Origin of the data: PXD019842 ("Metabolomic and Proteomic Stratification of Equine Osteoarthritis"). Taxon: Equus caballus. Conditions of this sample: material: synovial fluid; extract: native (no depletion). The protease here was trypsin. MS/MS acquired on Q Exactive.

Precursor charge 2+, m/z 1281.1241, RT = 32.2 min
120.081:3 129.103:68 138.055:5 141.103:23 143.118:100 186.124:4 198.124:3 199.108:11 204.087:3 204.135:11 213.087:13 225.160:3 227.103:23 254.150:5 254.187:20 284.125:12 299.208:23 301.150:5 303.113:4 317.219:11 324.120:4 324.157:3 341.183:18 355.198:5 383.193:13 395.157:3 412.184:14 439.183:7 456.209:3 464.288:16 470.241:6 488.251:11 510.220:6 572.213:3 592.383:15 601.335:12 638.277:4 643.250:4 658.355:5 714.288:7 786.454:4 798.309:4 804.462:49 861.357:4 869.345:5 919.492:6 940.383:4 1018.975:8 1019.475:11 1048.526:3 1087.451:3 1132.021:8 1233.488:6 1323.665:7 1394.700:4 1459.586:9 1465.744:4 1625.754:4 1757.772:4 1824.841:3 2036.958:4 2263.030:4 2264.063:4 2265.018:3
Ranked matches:
* [+57.0215]-LKPEPDAQC[+57.0215]AAFQEDPDKFLGK [0.45]
* LK[+57.0215]PEPDAQC[+57.0215]AAFQEDPDKFLGK [0.30]
Localization is not certain.
Peak assignments (first sequence):
120.081: Imm-F
129.103: y1-H2O
143.118: a1
186.124: y2-H2O
199.108: internal PE-CO
204.135: y2
213.087: internal PD
227.103: internal PE
284.125: internal PDA
299.208: b2
303.113: internal C[+57.0215]AA
317.219: y3
324.157: internal PEP
341.183: internal PDK
355.198: internal KPE
412.184: internal PDAQ
439.183: internal PEPD
456.209: internal DPDK
464.288: y4
488.251: internal PDKF
510.220: internal PEPDA
572.213: internal PDAQC[+57.0215]
592.383: y5
601.335: internal PDKFL
638.277: internal PEPDAQ
643.250: internal PDAQC[+57.0215]A
658.355: internal PDKFLG
786.454: y7-H2O
804.462: y7
919.492: y8
1018.975: y18++
1019.475: y18++ M+1
1048.526: y9
1132.021: y20++
1323.665: y11
1394.700: y12
1465.744: y13
1625.754: y14
1757.772: b15
1824.841: y16
2036.958: y18
2263.030: y20